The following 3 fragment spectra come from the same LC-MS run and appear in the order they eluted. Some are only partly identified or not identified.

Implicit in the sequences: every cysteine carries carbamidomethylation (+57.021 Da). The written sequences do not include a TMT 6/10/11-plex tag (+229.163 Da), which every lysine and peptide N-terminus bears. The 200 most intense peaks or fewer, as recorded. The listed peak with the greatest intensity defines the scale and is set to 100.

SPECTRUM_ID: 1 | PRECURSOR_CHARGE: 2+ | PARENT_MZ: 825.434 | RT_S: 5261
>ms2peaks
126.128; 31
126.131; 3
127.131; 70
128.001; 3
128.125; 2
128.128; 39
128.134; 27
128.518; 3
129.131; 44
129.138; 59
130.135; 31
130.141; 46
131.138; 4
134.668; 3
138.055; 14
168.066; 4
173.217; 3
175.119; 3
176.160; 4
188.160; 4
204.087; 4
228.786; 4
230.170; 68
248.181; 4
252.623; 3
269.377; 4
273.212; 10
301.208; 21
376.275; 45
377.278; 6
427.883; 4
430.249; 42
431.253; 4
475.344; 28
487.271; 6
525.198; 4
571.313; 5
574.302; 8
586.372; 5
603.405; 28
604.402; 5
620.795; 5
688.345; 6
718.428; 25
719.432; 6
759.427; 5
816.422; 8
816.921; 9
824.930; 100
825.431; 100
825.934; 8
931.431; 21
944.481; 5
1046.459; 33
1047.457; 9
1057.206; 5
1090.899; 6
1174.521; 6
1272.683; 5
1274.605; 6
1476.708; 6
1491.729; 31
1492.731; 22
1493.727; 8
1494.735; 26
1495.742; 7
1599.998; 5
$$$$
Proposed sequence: AEGSNQDDQVK with an M+1 precursor (0.99)
PTMs: only the fixed ones
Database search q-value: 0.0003
Labelled peaks: 376.275 = y1 | 475.344 = y2 | 603.405 = y3 | 718.428 = y4 | 301.208 = b1 | 430.249 = b2 | 487.271 = b3 | 574.302 = b4 | 688.345 = b5 | 931.431 = b7 | 1046.459 = b8 | 1174.521 = b9 | 586.372 = y3-NH3 | 944.481 = y6-NH3 | 273.212 = a1 | 816.422 = precursor-NH3 2+ | 824.930 = precursor 2+ | 230.170 = intact tag | 126.128 = reporter | 126.131 = reporter | 127.131 = reporter | 128.125 = reporter | 128.128 = reporter | 128.134 = reporter | 129.131 = reporter | 129.138 = reporter | 130.135 = reporter | 130.141 = reporter | 131.138 = reporter | 377.278 = y1 isotope | 431.253 = b2 isotope | 719.432 = y4 isotope | 816.921 = precursor-NH3 2+ isotope | 825.431 = precursor 2+ isotope | 825.934 = precursor 2+ 2nd isotope | 1047.457 = b8 isotope

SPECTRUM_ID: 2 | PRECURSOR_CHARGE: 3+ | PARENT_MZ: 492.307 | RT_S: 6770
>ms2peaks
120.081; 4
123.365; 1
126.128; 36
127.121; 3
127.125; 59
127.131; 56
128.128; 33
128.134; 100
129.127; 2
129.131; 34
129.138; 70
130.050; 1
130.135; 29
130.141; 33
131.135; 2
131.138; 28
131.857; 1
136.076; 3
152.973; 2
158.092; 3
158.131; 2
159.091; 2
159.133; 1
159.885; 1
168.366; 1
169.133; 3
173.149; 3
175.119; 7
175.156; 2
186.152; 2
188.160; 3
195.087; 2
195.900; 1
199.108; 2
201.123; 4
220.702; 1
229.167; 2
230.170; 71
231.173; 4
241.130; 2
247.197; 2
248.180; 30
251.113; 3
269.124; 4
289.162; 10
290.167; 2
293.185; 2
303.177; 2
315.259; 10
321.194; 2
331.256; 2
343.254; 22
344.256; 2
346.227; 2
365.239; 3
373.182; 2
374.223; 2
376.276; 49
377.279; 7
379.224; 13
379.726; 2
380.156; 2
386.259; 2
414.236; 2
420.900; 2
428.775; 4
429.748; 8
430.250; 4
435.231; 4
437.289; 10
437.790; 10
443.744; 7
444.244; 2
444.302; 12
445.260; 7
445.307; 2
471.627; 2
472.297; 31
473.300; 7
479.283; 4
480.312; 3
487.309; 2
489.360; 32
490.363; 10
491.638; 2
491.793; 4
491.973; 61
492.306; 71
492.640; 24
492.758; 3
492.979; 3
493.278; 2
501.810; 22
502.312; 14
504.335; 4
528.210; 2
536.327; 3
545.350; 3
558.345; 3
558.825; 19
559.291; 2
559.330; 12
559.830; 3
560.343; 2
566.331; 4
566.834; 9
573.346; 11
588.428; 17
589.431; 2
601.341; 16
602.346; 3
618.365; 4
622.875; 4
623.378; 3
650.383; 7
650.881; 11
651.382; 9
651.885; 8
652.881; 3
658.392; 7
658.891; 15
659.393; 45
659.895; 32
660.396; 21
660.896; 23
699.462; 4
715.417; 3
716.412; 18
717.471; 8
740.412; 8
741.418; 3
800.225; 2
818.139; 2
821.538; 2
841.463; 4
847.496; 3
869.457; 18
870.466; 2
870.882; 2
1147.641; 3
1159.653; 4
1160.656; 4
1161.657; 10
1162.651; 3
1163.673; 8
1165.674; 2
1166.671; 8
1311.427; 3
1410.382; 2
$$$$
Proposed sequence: LEEREVLK with an M+1 precursor (0.99)
PTMs: only the fixed ones
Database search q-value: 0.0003
Labelled peaks: 376.276 = y1 | 489.360 = y2 | 588.428 = y3 | 717.471 = y4 | 437.289 = y5 2+ | 501.810 = y6 2+ | 566.331 = y7 2+ | 343.254 = b1 | 472.297 = b2 | 601.341 = b3 | 379.224 = b4 2+ | 443.744 = b5 2+ | 699.462 = y4-H2O | 428.775 = y5-NH3 2+ | 740.412 = b4-NH3 | 869.457 = b5-NH3 | 435.231 = b5-NH3 2+ | 315.259 = a1 | 444.302 = a2 | 573.346 = a3 | 491.973 = precursor 3+ | 230.170 = intact tag | 126.128 = reporter | 127.121 = reporter | 127.125 = reporter | 127.131 = reporter | 128.128 = reporter | 128.134 = reporter | 129.127 = reporter | 129.131 = reporter | 129.138 = reporter | 130.135 = reporter | 130.141 = reporter | 131.135 = reporter | 131.138 = reporter | 231.173 = intact tag isotope | 344.256 = b1 isotope | 377.279 = y1 isotope | 379.726 = b4 2+ isotope | 437.790 = y5 2+ isotope | 444.244 = b5 2+ isotope | 445.307 = a2 isotope | 473.300 = b2 isotope | 490.363 = y2 isotope | 492.306 = precursor 3+ isotope | 492.640 = precursor 3+ 2nd isotope | 492.979 = precursor 3+ 3rd isotope | 502.312 = y6 2+ isotope | 566.834 = y7 2+ isotope | 589.431 = y3 isotope | 602.346 = b3 isotope | 741.418 = b4-NH3 isotope | 870.466 = b5-NH3 isotope

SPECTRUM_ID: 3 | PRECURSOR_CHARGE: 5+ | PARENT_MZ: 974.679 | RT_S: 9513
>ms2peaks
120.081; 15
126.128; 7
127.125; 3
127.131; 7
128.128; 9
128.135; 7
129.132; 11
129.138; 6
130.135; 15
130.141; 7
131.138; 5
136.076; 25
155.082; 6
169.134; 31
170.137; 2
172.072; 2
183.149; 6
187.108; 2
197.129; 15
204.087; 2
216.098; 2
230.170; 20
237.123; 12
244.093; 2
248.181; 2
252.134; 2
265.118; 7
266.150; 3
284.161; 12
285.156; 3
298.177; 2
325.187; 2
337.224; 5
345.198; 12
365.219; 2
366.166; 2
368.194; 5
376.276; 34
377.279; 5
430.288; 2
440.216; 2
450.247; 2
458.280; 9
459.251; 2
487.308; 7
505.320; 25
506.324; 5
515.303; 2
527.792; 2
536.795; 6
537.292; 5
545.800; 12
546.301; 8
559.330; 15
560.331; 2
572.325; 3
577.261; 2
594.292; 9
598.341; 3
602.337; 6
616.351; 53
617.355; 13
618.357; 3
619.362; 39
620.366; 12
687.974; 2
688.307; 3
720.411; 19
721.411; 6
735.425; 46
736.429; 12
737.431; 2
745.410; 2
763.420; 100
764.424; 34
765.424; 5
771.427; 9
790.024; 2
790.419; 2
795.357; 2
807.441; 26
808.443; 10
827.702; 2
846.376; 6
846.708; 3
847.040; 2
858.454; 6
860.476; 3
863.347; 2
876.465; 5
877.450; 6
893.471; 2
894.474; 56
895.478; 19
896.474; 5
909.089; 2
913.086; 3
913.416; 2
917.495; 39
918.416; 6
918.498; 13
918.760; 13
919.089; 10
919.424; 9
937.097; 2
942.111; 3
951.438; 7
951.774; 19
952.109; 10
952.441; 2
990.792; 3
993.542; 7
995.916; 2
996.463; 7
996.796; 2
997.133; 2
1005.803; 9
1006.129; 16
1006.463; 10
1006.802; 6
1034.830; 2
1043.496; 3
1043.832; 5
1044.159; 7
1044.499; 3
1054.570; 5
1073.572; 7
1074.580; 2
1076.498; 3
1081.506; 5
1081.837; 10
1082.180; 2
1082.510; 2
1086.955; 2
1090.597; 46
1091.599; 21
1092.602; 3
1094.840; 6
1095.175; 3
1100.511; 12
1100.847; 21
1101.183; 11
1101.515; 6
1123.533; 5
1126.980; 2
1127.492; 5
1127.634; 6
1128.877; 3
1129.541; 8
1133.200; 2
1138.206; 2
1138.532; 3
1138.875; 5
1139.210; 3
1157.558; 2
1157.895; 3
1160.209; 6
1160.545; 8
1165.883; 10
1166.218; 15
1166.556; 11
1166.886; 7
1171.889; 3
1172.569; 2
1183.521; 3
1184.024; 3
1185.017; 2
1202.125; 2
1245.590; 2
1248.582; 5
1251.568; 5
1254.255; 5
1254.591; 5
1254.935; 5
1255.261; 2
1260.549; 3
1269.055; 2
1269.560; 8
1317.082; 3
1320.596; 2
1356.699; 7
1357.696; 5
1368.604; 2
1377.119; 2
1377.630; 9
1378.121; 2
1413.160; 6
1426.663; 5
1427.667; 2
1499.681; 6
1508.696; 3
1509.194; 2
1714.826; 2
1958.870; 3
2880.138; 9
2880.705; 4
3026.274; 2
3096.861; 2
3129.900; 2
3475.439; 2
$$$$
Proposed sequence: DLTGFPGPLNDQDN(deam)EDCINRHNVYINGITYTPVSSTNEK with an M+2 precursor (0.60); alternatively DLTGFPGPLNDQ(deam)DNEDCINRHNVYINGITYTPVSSTNEK with an M+2 precursor (0.10); alternatively DLTGFPGPLNDQDNEDCIN(deam)RHNVYINGITYTPVSSTNEK with an M+2 precursor (0.10)
Labelled peaks for the leading candidate: 376.276 = y1 | 505.320 = y2 | 619.362 = y3 | 720.411 = y4 | 807.441 = y5 | 894.474 = y6 | 993.542 = y7 | 1090.597 = y8 | 545.800 = y8 2+ | 345.198 = b1 | 458.280 = b2 | 559.330 = b3 | 616.351 = b4 | 763.420 = b5 | 860.476 = b6 | 917.495 = b7 | 1127.634 = b9 | 1356.699 = b11 | 1714.826 = b14 | 1958.870 = b16 | 1251.568 = b20 2+ | 1377.119 = b22 2+ | 918.416 = b22 3+ | 1426.663 = b23 2+ | 951.438 = b23 3+ | 1005.803 = b24 3+ | 1043.496 = b25 3+ | 1081.506 = b26 3+ | 1100.511 = b27 3+ | 1138.206 = b28 3+ | 1171.889 = b29 3+ | 487.308 = y2-H2O | 602.337 = y3-NH3 | 790.419 = y5-NH3 | 876.465 = y6-H2O | 877.450 = y6-NH3 | 1073.572 = y8-NH3 | 536.795 = y8-H2O 2+ | 598.341 = b4-H2O | 745.410 = b5-H2O | 1368.604 = b22-NH3 2+ | 1499.681 = b24-NH3 2+ | 430.288 = a2 | 735.425 = a5 | 155.082 = PG internal | 169.134 = PV-CO internal | 172.072 = NG internal | 187.108 = VS internal | 197.129 = PV internal | 216.098 = TN internal | 237.123 = TY-CO internal | 244.093 = DQ internal | 252.134 = PGP internal | 265.118 = TY internal | 266.150 = PVS-H2O internal | 284.161 = PVS internal | 285.156 = ING internal | 298.177 = TPV internal | 325.187 = PLN internal | 365.219 = PGPL internal | 366.166 = TYT internal | 440.216 = PLND internal | 594.292 = PGPLND internal | 120.081 = Imm-F | 136.076 = Imm-Y | 230.170 = intact tag | 126.128 = reporter | 127.125 = reporter | 127.131 = reporter | 128.128 = reporter | 128.135 = reporter | 129.132 = reporter | 129.138 = reporter | 130.135 = reporter | 130.141 = reporter | 131.138 = reporter | 170.137 = PV-CO internal isotope | 377.279 = y1 isotope | 506.324 = y2 isotope | 537.292 = y8-H2O 2+ isotope | 546.301 = y8 2+ isotope | 560.331 = b3 isotope | 617.355 = b4 isotope | 618.357 = b4 2nd isotope | 620.366 = y3 isotope | 721.411 = y4 isotope | 736.429 = a5 isotope | 737.431 = a5 2nd isotope | 764.424 = b5 isotope | 765.424 = b5 2nd isotope | 808.443 = y5 isotope | 895.478 = y6 isotope | 896.474 = y6 2nd isotope | 918.498 = b7 isotope | 951.774 = b23 3+ isotope | 952.109 = b23 3+ 2nd isotope | 952.441 = b23 3+ 3rd isotope | 1006.129 = b24 3+ isotope | 1006.463 = b24 3+ 2nd isotope | 1006.802 = b24 3+ 3rd isotope | 1043.832 = b25 3+ isotope | 1044.159 = b25 3+ 2nd isotope | 1044.499 = b25 3+ 3rd isotope | 1074.580 = y8-NH3 isotope | 1081.837 = b26 3+ isotope | 1082.180 = b26 3+ 2nd isotope | 1082.510 = b26 3+ 3rd isotope | 1091.599 = y8 isotope | 1092.602 = y8 2nd isotope | 1100.847 = b27 3+ isotope | 1101.183 = b27 3+ 2nd isotope | 1101.515 = b27 3+ 3rd isotope | 1138.532 = b28 3+ isotope | 1138.875 = b28 3+ 2nd isotope | 1139.210 = b28 3+ 3rd isotope | 1357.696 = b11 isotope | 1377.630 = b22 2+ isotope | 1378.121 = b22 2+ 2nd isotope

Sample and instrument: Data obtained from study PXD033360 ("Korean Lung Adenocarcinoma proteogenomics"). Sample source (organism): Homo sapiens. Sample conditions: material: lung tissue; clinical group: never-smoker lung adenocarcinoma without EGFR or ALK alteration; extract: tryptic peptides, high-pH reversed-phase fraction, global proteome; fraction: 9. Proteolysis was carried out with trypsin. Fragmentation was carried out by HCD, with Q Exactive as the instrument.